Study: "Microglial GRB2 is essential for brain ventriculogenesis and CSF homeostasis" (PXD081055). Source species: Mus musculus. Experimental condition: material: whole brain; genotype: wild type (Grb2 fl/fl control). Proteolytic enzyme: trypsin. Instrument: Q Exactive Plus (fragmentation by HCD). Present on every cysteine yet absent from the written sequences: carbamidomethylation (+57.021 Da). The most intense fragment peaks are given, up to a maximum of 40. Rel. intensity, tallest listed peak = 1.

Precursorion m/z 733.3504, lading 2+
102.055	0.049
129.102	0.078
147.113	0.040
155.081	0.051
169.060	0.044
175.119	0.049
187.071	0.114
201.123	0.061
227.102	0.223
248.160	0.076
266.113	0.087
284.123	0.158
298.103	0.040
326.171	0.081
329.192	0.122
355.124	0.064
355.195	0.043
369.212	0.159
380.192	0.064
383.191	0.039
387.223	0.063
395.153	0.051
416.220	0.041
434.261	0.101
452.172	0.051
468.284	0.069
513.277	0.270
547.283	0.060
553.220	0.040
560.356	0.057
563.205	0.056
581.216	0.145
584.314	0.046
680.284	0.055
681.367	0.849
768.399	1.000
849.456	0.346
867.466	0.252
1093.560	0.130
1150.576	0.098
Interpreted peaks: y1 = 175.119, y3 = 329.192, y4 = 416.220, y5 = 513.277, y6 = 584.314, y7 = 681.367, y8 = 768.399, y9 = 867.466, y11 = 1093.560, y11++ = 547.283, y12 = 1150.576, b2 = 187.071, y9-H2O = 849.456, b2-H2O = 169.060, b3-H2O = 298.103, b4-H2O = 355.124, b5-H2O = 452.172, b6-H2O = 581.216, b7-H2O = 680.284, a1 = 102.055, int(GP) = 155.081, int(PE) = 227.102, int(EGP-H2O) = 266.113, int(EGP) = 284.123, int(PEV) = 326.171, int(VSPA) = 355.195, int(GPEV) = 383.191
Leading candidate: EGEGPEVSPAPSPGR
P(correct): 0.99
Formula: C61H96N18O24
Calculated monoisotopic mass: 1464.6845 Da
Organism: Mus musculus
Measured neutral mass: 1464.686 Da